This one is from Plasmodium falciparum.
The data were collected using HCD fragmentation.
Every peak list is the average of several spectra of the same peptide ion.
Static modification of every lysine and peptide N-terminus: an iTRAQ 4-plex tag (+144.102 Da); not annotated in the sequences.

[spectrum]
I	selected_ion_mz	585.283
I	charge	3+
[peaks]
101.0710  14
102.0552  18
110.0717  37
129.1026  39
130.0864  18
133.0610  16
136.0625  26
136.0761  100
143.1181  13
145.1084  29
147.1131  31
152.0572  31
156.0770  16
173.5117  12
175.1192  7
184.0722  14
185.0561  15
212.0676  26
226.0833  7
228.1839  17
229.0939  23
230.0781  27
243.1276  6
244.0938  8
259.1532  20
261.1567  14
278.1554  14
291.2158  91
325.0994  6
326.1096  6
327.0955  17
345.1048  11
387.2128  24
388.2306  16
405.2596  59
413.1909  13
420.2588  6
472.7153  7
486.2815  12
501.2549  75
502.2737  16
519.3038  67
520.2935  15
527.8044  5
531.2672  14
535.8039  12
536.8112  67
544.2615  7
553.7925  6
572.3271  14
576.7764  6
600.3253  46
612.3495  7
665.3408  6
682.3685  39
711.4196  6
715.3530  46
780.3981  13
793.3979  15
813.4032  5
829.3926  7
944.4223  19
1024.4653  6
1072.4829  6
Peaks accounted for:
101.07,immonium Q
136.08,immonium Y
145.11,cleaved tag
229.09,internal-NN
230.08,internal-DN
244.09,internal-DQ
259.15,b1
291.22,y1
345.10,internal-DND
387.21,b2
388.23,y2-NH3
405.26,y2
501.25,b3
502.27,y3-NH3
519.30,y3
572.33,a4
600.33,b4
665.34,y4-NH3
682.37,y4
715.35,b5
793.40,y5-NH3
829.39,b6
944.42,b7
1072.48,b8
Candidate peptides:
- NQNVDNDQYNNK 99%
Mods: only the fixed ones; Share of listed intensity explained: 56%; Bond coverage: 11 of 11; Residues whose order the peaks leave open: none